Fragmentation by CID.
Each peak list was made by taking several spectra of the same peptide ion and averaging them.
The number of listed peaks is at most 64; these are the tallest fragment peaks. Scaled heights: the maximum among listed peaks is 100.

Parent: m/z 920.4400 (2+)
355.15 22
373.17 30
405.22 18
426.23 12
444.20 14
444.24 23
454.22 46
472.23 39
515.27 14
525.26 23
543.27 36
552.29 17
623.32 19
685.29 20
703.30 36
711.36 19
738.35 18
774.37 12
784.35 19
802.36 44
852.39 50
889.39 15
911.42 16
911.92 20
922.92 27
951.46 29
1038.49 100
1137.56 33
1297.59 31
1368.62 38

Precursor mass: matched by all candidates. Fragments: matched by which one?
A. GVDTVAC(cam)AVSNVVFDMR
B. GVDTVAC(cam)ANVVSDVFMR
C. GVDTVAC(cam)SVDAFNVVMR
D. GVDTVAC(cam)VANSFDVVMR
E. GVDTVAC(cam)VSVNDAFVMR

E - GVDTVAC(cam)VSVNDAFVMR. b and y ions that find a matching peak: 8 for A, 9 for B, 10 for C, 10 for D and 16 for E.

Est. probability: 99%
Ion assignments: 355.15 b(4)-H2O, 373.17 b(4), 405.22 y(3), 444.24 a(5), 454.22 b(5)-H2O, 472.23 b(5), 515.27 a(6), 525.26 b(6)-H2O, 543.27 b(6), 552.29 y(4), 623.32 y(5), 685.29 b(7)-H2O, 703.30 b(7), 738.35 y(6), 774.37 a(8), 784.35 b(8)-H2O, 802.36 b(8), 852.39 y(7), 889.39 b(9), 911.42 precursor-H2O²⁺, 911.92 precursor-NH3²⁺, 951.46 y(8), 1038.49 y(9), 1137.56 y(10), 1297.59 y(11), 1368.62 y(12)